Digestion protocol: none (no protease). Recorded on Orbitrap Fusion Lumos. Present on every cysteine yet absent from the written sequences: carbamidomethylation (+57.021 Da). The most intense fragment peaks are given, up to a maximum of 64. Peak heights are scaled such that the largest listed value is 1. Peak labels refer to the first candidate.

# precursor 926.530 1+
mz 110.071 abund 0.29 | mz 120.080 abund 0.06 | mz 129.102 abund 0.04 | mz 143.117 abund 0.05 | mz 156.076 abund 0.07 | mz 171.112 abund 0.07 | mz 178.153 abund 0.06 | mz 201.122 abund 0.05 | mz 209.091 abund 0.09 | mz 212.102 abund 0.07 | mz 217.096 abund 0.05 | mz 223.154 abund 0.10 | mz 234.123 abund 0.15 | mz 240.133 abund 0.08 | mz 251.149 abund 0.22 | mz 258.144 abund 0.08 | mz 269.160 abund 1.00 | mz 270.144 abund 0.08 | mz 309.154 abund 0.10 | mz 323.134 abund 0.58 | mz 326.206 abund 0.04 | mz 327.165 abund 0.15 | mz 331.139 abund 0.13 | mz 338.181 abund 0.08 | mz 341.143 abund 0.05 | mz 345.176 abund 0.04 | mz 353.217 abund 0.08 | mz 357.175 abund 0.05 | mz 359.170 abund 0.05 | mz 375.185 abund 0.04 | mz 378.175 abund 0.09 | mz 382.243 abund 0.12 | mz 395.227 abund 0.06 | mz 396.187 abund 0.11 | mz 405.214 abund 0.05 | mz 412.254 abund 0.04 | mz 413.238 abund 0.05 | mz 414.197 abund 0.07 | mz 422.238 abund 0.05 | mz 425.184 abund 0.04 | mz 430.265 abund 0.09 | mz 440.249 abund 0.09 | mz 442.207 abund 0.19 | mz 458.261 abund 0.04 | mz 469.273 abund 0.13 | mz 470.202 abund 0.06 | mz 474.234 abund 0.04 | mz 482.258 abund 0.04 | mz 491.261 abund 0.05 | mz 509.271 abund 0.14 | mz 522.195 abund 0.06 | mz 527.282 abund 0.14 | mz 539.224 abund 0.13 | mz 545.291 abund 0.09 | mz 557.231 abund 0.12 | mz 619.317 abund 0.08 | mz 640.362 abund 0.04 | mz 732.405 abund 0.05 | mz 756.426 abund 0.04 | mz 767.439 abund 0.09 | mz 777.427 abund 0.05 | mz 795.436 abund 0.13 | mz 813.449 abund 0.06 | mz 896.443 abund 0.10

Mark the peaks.
269.160 -> y2, 382.243 -> y3, 469.273 -> y4, 756.426 -> y7, 171.112 -> b2, 258.144 -> b3, 345.176 -> b4, 458.261 -> b5, 545.291 -> b6, 795.436 -> b8, 251.149 -> y2-H2O, 327.165 -> b4-H2O, 440.249 -> b5-H2O, 527.282 -> b6-H2O, 640.362 -> b7-H2O, 777.427 -> b8-H2O, 143.117 -> a2, 430.265 -> a5, 767.439 -> a8, 338.181 -> SIH internal, 375.185 -> SSLS internal, 110.071 -> imm(H)

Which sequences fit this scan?
- GLSSLSIHL, probability 99%